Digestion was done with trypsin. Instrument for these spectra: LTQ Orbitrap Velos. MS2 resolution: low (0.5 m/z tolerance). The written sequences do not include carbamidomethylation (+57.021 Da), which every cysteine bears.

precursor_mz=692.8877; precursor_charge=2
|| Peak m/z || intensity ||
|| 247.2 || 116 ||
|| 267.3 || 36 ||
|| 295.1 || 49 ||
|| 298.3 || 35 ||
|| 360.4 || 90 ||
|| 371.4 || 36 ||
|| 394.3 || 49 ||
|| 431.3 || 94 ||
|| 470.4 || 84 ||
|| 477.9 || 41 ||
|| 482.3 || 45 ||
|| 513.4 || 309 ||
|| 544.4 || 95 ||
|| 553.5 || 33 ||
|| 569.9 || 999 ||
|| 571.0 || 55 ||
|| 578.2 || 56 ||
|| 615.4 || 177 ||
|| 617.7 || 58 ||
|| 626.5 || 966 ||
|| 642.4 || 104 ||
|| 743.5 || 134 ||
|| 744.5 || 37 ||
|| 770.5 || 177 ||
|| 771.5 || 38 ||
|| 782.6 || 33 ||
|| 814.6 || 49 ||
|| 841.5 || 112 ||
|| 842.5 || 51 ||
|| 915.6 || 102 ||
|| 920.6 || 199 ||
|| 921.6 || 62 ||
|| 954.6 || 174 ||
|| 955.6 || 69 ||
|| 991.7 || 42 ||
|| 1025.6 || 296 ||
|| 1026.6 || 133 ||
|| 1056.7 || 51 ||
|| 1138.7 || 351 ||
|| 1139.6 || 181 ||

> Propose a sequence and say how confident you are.
IQEVTAQALALLD
Conf.: 99%
Runners-up: none close

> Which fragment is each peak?
y2 247.2, y3 360.4, y4 431.3, y5 544.4, y6 615.4, y7 743.5, y8 814.6, y9 915.6, b3 371.4, b4 470.4, b6 642.4, b7 770.5, b8 841.5, b9 954.6, b10 1025.6, b11 1138.7, y7 13C 744.5, b7 13C 771.5, b8 13C 842.5, b9 13C 955.6, b10 13C 1026.6, b11 13C 1139.6

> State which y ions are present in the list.
y2, y3, y4, y5, y6, y7, y8 and y9.